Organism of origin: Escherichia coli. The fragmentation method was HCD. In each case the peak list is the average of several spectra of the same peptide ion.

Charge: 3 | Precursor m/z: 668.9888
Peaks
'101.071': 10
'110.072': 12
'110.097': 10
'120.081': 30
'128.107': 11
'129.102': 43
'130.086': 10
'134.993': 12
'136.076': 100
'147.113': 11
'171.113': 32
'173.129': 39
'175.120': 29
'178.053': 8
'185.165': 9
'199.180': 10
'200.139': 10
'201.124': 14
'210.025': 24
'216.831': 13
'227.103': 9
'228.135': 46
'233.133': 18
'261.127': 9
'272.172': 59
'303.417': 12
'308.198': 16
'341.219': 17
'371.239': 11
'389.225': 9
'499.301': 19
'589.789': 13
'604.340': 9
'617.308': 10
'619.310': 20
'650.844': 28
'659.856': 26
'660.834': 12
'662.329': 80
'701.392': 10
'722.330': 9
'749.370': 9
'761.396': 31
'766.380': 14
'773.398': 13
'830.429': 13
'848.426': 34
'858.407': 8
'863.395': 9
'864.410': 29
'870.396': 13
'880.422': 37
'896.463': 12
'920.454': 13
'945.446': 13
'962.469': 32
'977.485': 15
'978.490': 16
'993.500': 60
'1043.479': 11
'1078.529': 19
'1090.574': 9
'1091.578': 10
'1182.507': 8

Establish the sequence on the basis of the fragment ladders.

The precursor ion (m/z 668.9888, charge 3+) has a neutral mass of 2003.945 Da.

Starting from water plus a proton (19.018), the y series reads from the C-terminus:
y1 175.120: +156.102 = R
y2 272.172: +97.052 = P
y3 371.239: +99.067 = V
y4 499.301: +128.062 = Q
y5 662.329: +163.028 = M(+31.99)
y6 761.396: +99.067 = V
y7 848.426: +87.030 = S
y8 962.469: +114.043 = N
Gap between the last y ion and the whole peptide (MH+): 1042.48 = residues left unassigned

b ions read from the N-terminal end; the starting point is a proton (1.007):
b(n) 389.225: +388.218 = residues left unassigned
b(n) 619.310: +230.085 = a mass that would fit E + T
b(n) 766.380: +147.070 = F
b(n) 880.422: +114.042 = N
b(n) 1043.479: +163.057 = Y

Result: [388.218 Da][230.085 Da]FNYNSVM[Dioxidation]QVPR, incomplete where a mass is shown.

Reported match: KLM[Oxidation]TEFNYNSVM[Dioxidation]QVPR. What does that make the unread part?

KLM[Oxidation] weighs 388.214, for the gap of 388.218.
TE weighs 230.090, for the gap of 230.085.
The whole peptide comes to 2003.944 Da, against 2003.945 measured.

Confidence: secure, 99%
Annotation:
Imm-Y: 136.076
y5: 662.329
y2: 272.172
internal QV: 228.135
b7: 880.422
y7: 848.426
y8: 962.469
y6: 761.396
Imm-F: 120.081
y1: 175.120
b5: 619.310
y4: 499.301
internal LM[Oxidation]-CO: 233.133
b6: 766.380
y7-H2O: 830.429
y8-NH3: 945.446
y3: 371.239
b8: 1043.479
internal QV-CO: 200.139
Imm-Q: 101.071
b7-NH3: 863.395
internal LM[Oxidation]: 261.127
b3: 389.225